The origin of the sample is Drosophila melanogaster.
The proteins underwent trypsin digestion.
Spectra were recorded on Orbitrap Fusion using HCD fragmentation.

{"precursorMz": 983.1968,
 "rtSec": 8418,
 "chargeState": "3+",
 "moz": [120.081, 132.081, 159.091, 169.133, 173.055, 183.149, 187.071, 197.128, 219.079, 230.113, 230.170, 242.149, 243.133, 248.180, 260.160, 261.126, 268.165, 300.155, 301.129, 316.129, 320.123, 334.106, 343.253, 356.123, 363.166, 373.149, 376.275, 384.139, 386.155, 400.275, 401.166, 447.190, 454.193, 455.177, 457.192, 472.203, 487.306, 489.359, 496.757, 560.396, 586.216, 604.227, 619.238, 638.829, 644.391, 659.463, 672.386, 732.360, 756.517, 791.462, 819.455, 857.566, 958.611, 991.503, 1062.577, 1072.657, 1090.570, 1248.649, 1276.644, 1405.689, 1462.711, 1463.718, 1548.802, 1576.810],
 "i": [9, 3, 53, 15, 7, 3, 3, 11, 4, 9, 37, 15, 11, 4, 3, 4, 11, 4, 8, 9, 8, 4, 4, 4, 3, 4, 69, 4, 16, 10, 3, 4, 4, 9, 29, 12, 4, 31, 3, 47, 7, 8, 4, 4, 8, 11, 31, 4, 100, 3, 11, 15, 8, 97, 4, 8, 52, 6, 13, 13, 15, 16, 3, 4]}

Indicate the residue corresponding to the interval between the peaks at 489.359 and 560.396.
Spacing 71.037 -> alanine (A), residue mass 71.037.

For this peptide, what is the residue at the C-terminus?
K, lysine.

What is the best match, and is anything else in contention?
[TMT6plex]-LGSGQFGDVWEGLWNNTTPVAIK[TMT6plex], secure

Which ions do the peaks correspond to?
imm(F) 120.081 | imm(W) 159.091 | internal PV-CO 169.133 | internal GD 173.055 | internal EG 187.071 | internal PV 197.128 | whole tag 230.170 | internal PVA 268.165 | internal EGL 300.155 | internal WN 301.129 | internal WE 316.129 | internal FGD 320.123 | b(1) 343.253 | internal WEG 373.149 | y(1) 376.275 | b(2) 400.275 | b(3) 487.306 | y(2) 489.359 | y(3) 560.396 | a(5) 644.391 | y(4) 659.463 | b(5) 672.386 | y(5) 756.517 | a(6) 791.462 | b(6) 819.455 | y(6) 857.566 | y(7) 958.611 | b(8) 991.503 | a(9) 1062.577 | y(8) 1072.657 | b(9) 1090.570 | a(10) 1248.649 | b(10) 1276.644 | b(11) 1405.689 | b(12) 1462.711 | b(12) iso1 1463.718

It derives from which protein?
Tyrosine-protein kinase Src42A (Src42A, Q9V9J3), residues 254 to 276.

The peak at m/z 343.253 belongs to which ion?
m/z 343.253, ion b(1), the first residue (L), charge 1+.